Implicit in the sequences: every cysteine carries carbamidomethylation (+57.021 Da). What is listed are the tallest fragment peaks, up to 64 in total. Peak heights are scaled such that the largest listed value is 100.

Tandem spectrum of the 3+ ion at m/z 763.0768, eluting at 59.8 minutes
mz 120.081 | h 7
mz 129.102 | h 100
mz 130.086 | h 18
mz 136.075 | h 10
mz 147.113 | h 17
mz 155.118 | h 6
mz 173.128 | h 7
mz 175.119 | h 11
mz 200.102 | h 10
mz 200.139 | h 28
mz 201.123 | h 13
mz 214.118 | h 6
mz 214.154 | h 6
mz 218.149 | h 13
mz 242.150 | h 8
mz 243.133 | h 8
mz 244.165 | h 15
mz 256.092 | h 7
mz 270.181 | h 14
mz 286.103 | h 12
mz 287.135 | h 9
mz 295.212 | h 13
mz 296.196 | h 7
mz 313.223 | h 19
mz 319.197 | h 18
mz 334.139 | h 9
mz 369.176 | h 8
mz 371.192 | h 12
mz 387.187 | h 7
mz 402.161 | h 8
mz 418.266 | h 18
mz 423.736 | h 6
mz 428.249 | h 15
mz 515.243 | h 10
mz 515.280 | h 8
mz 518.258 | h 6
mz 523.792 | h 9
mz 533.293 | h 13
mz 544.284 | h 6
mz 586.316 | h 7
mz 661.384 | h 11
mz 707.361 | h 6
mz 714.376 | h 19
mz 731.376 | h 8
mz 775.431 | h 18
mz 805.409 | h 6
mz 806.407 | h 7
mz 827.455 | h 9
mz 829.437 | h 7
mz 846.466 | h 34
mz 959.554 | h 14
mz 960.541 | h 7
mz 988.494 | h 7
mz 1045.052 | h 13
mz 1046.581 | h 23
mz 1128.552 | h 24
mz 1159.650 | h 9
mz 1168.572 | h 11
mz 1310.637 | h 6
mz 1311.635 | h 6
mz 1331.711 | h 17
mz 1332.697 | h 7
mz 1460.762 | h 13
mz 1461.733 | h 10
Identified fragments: 147.113 y1 | 218.149 y2 | 319.197 y3 | 418.266 y4 | 533.293 y5 | 661.384 y6 | 960.541 y9 | 1332.697 y13 | 1461.733 y14 | 731.376 y14++ | 200.139 b2 | 313.223 b3 | 428.249 b4 | 129.102 y1-H2O | 130.086 y1-NH3 | 201.123 y2-NH3 | 515.280 y5-H2O | 829.437 y8-H2O | 295.212 b3-H2O | 296.196 b3-NH3 | 371.192 int. QLE | 387.187 int. SLAD
Peptide: AKLDGVQLEGDLSLADKDVTAK as its M+1 isotope [85%]
PTMs: none
Elemental formula: C98H168N26O36
Intensity explained: 45%
Bond coverage: 12 of 21
Protein: Protein AHNAK2 (AHNAK2, Q8IVF2)
Protein positions: 4108-4129
Organism: Homo sapiens
Measured neutral mass: 2286.209 Da (M+1 peak)
Order not shown by the fragments: A1-K2, G5-L8, G10-S13, L14-D16

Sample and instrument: In terms of species, the sample is from Homo sapiens. The sample: clinical group: histologically normal; time: adult; material: spinal cord; extract: basic reversed-phase peptide fractionation; method: basic reversed-phase fractionation, LTQ Orbitrap Elite; fraction: 04. The protein sample was treated with trypsin for digestion. How were the ions fragmented? By HCD.